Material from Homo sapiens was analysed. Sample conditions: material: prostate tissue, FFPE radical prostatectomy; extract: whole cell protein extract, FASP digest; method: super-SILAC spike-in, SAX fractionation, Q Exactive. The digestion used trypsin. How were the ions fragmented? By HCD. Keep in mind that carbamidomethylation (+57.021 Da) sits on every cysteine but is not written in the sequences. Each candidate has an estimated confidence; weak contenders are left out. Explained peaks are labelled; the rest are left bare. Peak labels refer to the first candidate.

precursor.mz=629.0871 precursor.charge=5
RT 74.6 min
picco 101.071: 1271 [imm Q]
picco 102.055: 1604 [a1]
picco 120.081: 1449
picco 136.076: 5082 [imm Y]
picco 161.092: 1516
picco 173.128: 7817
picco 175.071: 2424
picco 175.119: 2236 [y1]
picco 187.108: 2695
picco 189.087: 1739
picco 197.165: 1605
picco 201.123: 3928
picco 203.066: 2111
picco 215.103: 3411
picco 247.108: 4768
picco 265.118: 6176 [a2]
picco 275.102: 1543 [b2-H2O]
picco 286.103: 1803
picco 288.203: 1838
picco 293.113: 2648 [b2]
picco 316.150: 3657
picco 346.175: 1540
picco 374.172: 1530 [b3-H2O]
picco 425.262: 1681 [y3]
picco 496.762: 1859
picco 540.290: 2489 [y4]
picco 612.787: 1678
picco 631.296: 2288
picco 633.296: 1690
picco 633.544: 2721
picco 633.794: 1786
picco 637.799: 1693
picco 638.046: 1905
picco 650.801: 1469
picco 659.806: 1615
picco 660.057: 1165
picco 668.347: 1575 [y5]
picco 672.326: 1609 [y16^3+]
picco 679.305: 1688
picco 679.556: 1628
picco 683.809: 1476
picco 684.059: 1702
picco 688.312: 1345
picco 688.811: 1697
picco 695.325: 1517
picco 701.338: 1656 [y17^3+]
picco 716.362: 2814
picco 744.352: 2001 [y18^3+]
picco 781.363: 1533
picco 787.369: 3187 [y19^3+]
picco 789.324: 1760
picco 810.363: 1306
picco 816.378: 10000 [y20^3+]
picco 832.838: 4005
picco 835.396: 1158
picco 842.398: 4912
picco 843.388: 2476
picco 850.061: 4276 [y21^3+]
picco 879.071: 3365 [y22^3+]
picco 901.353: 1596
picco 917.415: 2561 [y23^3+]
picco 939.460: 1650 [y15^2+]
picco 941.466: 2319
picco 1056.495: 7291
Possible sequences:
#1 EYVN[Deamidated]STSEESHDEDEIRPVQQQDLHR (likely, 80%)
#2 EYVNSTSEESHDEDEIRPVQQQDLHR at M+1 (long shot, 5%)
#3 EYVNSTSEESHDEDEIRPVQQ[Deamidated]QDLHR (long shot, 5%)
From protein: Outer mitochondrial transmembrane helix translocase (ATAD1, Q8NBU5)
Species: Homo sapiens